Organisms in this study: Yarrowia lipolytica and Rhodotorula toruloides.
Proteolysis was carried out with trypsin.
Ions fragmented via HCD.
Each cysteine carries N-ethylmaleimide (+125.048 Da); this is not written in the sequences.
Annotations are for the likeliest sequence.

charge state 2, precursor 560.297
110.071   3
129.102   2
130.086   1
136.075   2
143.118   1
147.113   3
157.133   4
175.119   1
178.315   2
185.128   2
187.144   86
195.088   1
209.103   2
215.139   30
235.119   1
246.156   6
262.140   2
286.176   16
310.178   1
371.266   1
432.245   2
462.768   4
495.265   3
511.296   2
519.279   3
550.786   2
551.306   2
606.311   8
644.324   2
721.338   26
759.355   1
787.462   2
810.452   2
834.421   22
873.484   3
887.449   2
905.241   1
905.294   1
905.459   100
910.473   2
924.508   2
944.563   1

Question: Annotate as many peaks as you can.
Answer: 147.11 [y_1 +K]; 262.14 [y_2 +D]; 432.25 [y_4 +GL]; 519.28 [y_5 +S]; 606.31 [y_6 +S]; 721.34 [y_7 +D]; 834.42 [y_8 +I]; 905.46 [y_9 +A]; 215.14 [b_2 +TI]; 286.18 [b_3 +A]; 129.10 [y_1-H2O]; 130.09 [y_1-NH3]; 887.45 [y_9-H2O]; 187.14 [a_2]; 157.13 [int(IA-CO)]; 185.13 [int(IA)]

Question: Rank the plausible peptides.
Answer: TIAIDSSGLDK - firm, 99%

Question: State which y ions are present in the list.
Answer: y1, y2, y4, y5, y6, y7, y8 and y9.

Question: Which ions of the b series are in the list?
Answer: b2 and b3.